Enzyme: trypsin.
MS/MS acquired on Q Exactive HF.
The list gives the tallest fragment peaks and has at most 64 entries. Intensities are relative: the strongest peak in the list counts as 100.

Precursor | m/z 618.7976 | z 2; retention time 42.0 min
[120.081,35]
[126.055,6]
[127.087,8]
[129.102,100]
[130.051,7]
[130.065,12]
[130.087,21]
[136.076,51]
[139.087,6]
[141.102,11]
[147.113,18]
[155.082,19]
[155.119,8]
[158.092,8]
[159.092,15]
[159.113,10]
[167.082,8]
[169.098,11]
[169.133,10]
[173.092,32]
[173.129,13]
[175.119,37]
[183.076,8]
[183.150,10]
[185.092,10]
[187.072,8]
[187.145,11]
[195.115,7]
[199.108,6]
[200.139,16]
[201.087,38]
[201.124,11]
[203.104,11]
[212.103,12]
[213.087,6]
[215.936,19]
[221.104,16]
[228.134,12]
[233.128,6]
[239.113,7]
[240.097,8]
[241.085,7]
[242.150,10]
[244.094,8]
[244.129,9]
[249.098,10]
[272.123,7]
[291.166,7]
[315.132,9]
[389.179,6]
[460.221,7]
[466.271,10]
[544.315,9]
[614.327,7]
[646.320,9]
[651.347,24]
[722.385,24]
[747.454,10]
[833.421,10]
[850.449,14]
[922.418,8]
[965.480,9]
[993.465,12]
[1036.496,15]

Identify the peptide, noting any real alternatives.
1. AEADQASFLER (confidence 0.99)

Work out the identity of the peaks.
{"imm(F)": 120.081, "y(1)-17": 158.092, "a(2)": 173.092, "y(1)": 175.119, "b(2)-18": 183.076, "b(2)": 201.087, "a(3)": 244.129, "b(3)": 272.123, "internal-ADQ": 315.132, "y(5)": 651.347, "y(6)": 722.385, "y(7)-17": 833.421, "y(7)": 850.449, "y(8)": 965.480, "y(9)": 1036.496}